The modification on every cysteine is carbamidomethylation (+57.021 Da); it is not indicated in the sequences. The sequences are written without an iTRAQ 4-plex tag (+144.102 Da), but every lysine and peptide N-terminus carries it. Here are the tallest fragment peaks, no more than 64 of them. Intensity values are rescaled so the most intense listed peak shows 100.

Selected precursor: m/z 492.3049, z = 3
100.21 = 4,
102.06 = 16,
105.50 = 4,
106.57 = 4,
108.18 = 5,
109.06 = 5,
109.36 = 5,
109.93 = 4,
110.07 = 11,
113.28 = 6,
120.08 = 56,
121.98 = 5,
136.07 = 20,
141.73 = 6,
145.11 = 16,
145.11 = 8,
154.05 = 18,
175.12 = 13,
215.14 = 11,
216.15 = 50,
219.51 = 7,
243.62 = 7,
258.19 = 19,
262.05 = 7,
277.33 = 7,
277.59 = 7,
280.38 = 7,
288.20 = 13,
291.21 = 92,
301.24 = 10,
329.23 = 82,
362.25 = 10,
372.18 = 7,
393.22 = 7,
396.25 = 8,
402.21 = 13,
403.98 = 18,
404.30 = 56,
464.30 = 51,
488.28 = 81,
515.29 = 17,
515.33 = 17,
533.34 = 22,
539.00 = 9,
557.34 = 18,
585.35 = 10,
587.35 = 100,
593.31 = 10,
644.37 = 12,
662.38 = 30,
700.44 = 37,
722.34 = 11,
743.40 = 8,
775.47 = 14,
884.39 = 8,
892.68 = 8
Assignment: LTEVILEELK
Chance of being right: 0.99
Mods: only the fixed ones; Molecular formula: C62[13C]6H119N13[15N]2O20; Error: +2.1 ppm; Matched intensity: 47%; Bond coverage: 8 of 9; Protein: Coiled-coil domain-containing protein 87 (Ccdc87, Q8CDL9); Protein positions: 83-92; Order not shown by the fragments: T2-E3
Identified fragments: b4 (587.35), y1 (291.21), b3 (488.28), y2 (404.30), b5 (700.44), y4 (662.38), y3 (533.34), b1 (258.19), y3-H2O (515.33), cleaved tag (145.11), E immonium (102.06), y5 (775.47), y4-H2O (644.37), int LEE (372.18)

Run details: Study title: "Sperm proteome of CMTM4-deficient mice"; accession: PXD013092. Source species: Mus musculus. The sample: material: sperm; itraq mix: Cmtm4 knockout and wild type. Digest: trypsin. What were the spectra measured on? Q Exactive.